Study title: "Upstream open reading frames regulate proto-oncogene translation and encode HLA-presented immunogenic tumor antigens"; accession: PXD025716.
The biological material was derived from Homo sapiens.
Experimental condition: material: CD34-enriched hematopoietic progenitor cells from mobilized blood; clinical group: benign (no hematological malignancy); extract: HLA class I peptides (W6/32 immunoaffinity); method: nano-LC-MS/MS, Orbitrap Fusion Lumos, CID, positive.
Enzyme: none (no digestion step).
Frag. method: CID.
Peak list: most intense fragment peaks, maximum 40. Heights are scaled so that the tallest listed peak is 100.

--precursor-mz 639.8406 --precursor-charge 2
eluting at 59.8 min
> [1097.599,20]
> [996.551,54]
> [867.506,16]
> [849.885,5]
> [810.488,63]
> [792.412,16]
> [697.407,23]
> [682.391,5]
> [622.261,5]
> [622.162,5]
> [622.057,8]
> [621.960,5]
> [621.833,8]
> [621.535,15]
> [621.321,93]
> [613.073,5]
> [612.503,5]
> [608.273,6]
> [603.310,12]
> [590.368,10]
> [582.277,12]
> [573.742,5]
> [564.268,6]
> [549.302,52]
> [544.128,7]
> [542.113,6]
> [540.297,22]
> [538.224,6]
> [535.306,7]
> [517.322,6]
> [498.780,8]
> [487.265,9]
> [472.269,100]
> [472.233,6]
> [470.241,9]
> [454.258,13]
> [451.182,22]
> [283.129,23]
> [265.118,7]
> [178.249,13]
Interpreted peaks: 810.488 -> b7, 996.551 -> b9, 549.302 -> b10 2+, 283.129 -> y2, 697.407 -> b6, 451.182 -> y4-H2O, 540.297 -> b10-H2O 2+, 1097.599 -> b10, 867.506 -> b8, 792.412 -> y7, 582.277 -> y5, 470.241 -> b4-NH3, 487.265 -> b4, 498.780 -> b9 2+, 265.118 -> y2-H2O, 564.268 -> y5-H2O, 682.391 -> int(PFNPLL)
Match: KPFNPLLGETY - 99%
Modified residues: none
Formula: C61H91N13O17
Calculated mass: 1277.6656 Da
Explained intensity: 51%
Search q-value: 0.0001
Neutral mass: 1277.667 Da